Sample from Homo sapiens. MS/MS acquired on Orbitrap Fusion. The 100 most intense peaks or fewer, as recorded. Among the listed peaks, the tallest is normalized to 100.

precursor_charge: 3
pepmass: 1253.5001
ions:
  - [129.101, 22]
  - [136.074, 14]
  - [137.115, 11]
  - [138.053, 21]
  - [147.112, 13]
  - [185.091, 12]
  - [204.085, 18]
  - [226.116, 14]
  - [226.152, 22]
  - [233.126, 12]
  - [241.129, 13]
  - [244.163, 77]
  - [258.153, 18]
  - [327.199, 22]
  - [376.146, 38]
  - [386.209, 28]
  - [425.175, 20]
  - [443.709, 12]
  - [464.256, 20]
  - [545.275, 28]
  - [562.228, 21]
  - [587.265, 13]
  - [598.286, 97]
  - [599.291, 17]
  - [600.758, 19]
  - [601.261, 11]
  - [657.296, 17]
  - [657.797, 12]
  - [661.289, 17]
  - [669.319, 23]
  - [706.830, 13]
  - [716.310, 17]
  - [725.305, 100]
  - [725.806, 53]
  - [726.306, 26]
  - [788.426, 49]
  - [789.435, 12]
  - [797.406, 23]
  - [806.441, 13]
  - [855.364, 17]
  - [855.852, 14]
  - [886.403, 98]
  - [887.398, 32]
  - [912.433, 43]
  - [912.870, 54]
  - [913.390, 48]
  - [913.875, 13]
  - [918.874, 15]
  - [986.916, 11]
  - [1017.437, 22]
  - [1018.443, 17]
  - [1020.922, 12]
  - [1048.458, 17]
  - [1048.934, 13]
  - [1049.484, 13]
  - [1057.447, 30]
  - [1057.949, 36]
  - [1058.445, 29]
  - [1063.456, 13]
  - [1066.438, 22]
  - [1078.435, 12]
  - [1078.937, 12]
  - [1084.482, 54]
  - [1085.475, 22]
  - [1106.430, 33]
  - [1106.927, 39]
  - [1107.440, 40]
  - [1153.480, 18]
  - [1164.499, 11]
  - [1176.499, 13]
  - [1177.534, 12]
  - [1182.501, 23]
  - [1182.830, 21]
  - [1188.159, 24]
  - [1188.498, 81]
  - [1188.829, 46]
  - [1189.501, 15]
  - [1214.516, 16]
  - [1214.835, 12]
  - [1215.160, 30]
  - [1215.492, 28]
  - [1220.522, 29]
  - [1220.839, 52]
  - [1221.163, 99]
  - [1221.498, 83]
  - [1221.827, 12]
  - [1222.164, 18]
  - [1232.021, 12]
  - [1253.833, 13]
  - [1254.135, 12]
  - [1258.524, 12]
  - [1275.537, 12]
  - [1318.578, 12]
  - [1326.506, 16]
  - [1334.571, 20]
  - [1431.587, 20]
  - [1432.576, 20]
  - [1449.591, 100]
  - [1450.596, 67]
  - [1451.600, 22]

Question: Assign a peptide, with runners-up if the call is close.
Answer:
* TRQPDAKDGDSYDPYDFS[+79.9663]DTEEEMPQVHT[+79.9663]PK: 98%

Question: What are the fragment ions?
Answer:
y1 147.112
y2 244.163
y3 425.175
y4 562.228
y5 661.289
y7 886.403
y7++ 443.709
y8 1017.437
y10 1275.537
b2 258.153
b3 386.209
b5 598.286
b6 669.319
b7 797.406
b8 912.433
b10 1084.482
b12 1334.571
b13 1449.591
b13++ 725.305
b15++ 855.364
b16++ 912.870
y1-H2O 129.101
y2-H2O 226.152
y3-H3PO4 327.199
y3-H2O++ 204.085
y4-H3PO4 464.256
y7-H3PO4 788.426
y10-H3PO4 1177.534
y10-NH3 1258.524
y15-H3PO4++ 918.874
y18-H3PO4++ 1106.430
b2-NH3 241.129
b3-NH3++ 185.091
b4-H2O++ 233.126
b11-H2O 1153.480
b13-H2O 1431.587
b13-NH3 1432.576
b13-H2O++ 716.310
b18-H3PO4++ 1020.922
b19-H3PO4++ 1078.435
precursor-H3PO4+++ 1220.839
int. QP 226.116
int. YDP 376.146
imm(Y) 136.074
b5 M+1 599.291
b13++ M+1 725.806
b13++ M+2 726.306
y7-H3PO4 M+1 789.435
b15++ M+1 855.852
y7 M+1 887.398
y8 M+1 1018.443
b19-H3PO4++ M+1 1078.937
b10 M+1 1085.475
y18-H3PO4++ M+1 1106.927
y18-H3PO4++ M+2 1107.440
precursor-H3PO4+++ M+1 1221.163
precursor-H3PO4+++ M+2 1221.498
precursor-H3PO4+++ M+3 1221.827
b13 M+1 1450.596
b13 M+2 1451.600

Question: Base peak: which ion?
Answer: The m/z 1449.591 peak is b13, meaning the first 13 residues (TRQPDAKDGDSYD), charge 1+.

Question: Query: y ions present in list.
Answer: y1, y2, y3, y4, y5, y7, y8 and y10.

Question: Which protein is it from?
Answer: DNA replication licensing factor MCM3 (MCM3, P25205), residues 694 to 724.